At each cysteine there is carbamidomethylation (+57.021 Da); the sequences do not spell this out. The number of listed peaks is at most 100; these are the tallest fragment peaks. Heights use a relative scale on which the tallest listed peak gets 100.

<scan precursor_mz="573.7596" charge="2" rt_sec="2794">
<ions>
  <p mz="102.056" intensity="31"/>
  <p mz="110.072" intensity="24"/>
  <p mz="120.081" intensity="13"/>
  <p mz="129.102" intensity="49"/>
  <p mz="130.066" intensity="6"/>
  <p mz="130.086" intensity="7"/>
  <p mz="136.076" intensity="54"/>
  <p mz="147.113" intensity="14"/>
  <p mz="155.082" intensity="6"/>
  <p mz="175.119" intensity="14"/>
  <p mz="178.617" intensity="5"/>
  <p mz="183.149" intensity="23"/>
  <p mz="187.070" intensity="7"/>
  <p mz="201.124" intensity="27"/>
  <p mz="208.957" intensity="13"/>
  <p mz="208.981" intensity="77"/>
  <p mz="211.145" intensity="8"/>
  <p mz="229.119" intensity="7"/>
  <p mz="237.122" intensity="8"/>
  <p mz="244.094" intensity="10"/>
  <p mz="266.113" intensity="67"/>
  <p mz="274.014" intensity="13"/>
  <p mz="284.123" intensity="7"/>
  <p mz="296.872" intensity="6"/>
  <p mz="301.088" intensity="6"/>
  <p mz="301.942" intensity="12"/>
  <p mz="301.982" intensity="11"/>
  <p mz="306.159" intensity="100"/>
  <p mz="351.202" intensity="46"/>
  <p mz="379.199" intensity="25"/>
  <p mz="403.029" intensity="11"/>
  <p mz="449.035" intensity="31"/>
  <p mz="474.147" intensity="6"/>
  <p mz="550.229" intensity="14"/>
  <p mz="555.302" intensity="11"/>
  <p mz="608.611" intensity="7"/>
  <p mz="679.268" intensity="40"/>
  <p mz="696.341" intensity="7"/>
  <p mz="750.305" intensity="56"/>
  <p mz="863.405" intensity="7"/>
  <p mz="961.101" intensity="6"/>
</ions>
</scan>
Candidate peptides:
1. EGPLAEEN[Deamidated]MR [secure]
Calculated monoisotopic mass: 1145.5023 Da
Precursor mass error: +2.1 ppm
Share of listed intensity explained: 45%
Bond coverage: 7 of 9
Residues whose order the peaks leave open: E1-G2, E7-N8
Annotated peaks: [(175.119, "y1"), (306.159, "y2"), (550.229, "y4"), (679.268, "y5"), (750.305, "y6"), (863.405, "y7"), (187.070, "b2"), (284.123, "b3"), (266.113, "b3-18"), (379.199, "b4-18"), (102.056, "a1"), (155.082, "int. GP"), (183.149, "int. PL-28"), (211.145, "int. PL")]

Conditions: The sample material stems from Arabidopsis thaliana. Sample conditions: strain: Columbia-0; genotype: wild type. Proteolysis: trypsin. Setup: Q Exactive HF, HCD.